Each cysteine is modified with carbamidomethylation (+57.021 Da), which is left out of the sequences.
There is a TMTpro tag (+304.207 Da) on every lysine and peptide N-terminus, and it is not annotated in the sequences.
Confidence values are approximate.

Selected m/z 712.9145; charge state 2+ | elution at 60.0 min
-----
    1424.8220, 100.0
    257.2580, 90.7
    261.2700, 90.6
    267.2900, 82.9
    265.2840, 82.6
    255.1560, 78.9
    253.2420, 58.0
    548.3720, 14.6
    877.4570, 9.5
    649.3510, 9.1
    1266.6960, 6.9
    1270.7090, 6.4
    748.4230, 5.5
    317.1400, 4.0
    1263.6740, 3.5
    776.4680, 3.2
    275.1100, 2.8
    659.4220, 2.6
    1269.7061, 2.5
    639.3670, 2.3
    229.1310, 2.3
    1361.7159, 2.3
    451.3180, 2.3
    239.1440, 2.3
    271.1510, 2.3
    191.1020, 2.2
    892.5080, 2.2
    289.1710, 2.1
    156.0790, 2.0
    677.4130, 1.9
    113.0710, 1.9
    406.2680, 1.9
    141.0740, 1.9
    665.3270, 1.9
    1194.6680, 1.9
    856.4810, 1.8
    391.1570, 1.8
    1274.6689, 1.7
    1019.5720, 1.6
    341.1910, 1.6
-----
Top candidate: TQDVEPK
Chance of being right: 0.90
Calculated mass: 1423.8168 Da
Error: -1.6 ppm
Intensity explained: 21%
Assigned peaks: 406.2680 (b1) | 451.3180 (y1) | 548.3720 (y2) | 649.3510 (b3) | 677.4130 (y3) | 748.4230 (b4) | 877.4570 (b5) | 1019.5720 (y6) | 1424.8220 (parent)

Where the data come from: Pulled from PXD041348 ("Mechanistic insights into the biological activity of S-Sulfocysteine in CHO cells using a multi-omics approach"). The sample was obtained from Cricetulus griseus. Experimental condition: run type: fraction series; strain: CHO-K1 GS; material: cells; extract: tryptic peptides, high pH reversed-phase fraction; fraction: fraction 1. The digest was prepared with trypsin. Recorded on timsTOF Pro.